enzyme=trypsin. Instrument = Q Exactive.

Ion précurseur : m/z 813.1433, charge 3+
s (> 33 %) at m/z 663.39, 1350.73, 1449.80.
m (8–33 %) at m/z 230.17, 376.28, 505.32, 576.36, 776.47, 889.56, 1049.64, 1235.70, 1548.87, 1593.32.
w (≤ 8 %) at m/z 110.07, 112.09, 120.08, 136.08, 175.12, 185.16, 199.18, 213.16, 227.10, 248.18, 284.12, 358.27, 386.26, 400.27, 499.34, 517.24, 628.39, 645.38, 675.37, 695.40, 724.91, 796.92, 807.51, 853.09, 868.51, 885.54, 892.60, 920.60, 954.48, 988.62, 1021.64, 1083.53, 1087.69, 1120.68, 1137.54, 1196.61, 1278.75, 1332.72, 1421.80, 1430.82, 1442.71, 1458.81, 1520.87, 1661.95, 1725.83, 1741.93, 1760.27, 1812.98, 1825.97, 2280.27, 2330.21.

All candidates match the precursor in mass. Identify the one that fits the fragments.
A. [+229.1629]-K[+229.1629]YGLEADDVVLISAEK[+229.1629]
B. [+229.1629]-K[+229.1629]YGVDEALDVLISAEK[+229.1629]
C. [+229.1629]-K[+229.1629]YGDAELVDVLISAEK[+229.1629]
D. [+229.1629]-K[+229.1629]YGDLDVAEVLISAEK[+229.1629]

A, [+229.1629]-K[+229.1629]YGLEADDVVLISAEK[+229.1629]. b and y ions matched in the spectrum: 17 for A, 11 for B, 12 for C and 11 for D.

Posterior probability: 99%
Interpreted peaks:
mz,ion
1350.73,b8+
1449.80,b9+
663.39,y4+
1548.87,b10+
776.47,y5+
230.17,whole tag
889.56,y6+
1235.70,b7+
376.28,y1+
576.36,y3+
1049.64,b5+
505.32,y2+
1661.95,b11+
988.62,y7+
1421.80,a9+
136.08,Y immonium
920.60,b4+
1120.68,b6+
1520.87,a10+
892.60,a4+
1332.72,b8-H2O+
807.51,b3+
1021.64,a5+
645.38,y4-H2O+
185.16,internal-VL-CO
1087.69,y8+
213.16,internal-VL
358.27,y1-H2O+